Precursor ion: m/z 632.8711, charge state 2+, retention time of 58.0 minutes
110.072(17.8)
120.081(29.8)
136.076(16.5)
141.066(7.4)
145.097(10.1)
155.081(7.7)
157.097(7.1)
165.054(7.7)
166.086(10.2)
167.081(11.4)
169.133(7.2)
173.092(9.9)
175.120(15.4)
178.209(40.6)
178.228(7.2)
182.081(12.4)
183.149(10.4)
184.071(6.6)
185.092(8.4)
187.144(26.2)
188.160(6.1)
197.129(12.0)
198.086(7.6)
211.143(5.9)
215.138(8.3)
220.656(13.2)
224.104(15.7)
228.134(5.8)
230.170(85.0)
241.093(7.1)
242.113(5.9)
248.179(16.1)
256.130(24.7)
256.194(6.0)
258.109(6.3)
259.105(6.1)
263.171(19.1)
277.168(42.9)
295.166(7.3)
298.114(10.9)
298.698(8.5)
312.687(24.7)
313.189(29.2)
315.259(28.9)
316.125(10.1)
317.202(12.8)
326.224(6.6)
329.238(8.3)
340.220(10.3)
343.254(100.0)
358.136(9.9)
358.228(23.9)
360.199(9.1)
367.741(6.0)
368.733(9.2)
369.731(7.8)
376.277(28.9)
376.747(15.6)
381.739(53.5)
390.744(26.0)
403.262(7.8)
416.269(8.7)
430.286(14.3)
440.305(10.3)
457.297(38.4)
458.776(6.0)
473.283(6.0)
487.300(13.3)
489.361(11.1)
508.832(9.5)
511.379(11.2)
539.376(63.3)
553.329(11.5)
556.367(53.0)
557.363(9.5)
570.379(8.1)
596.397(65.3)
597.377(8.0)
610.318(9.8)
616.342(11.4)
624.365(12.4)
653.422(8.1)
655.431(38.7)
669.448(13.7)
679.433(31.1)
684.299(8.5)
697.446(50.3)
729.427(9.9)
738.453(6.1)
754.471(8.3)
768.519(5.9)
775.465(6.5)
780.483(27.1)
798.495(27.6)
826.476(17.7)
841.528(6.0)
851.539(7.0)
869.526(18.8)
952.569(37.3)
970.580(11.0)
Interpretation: [+229.1629]-LPVGTTATLY (99%)
Precursor error: -0.1 ppm
Explained intensity: 36%
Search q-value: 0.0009
Termini: one end was not made by the enzyme
Labelled peaks:
- 136.076: Imm-Y
- 182.081: y1
- 230.170: cleaved tag
- 295.166: y2
- 315.259: a1
- 343.254: b1
- 440.305: b2
- 511.379: a3
- 539.376: b3
- 596.397: b4
- 624.365: p-NH3++
- 669.448: a5
- 679.433: b5-H2O
- 697.446: b5
- 780.483: b6-H2O
- 798.495: b6
- 869.526: b7
- 952.569: b8-H2O
- 970.580: b8

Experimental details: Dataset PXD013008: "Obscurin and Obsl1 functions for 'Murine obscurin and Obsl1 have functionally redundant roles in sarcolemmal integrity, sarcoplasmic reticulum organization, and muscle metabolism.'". Taxonomy: Mus musculus. Conditions of this sample: run type: fraction series; material: soleus muscle. The proteins were cleaved with trypsin. How were the spectra acquired? On LTQ Orbitrap Elite, using HCD.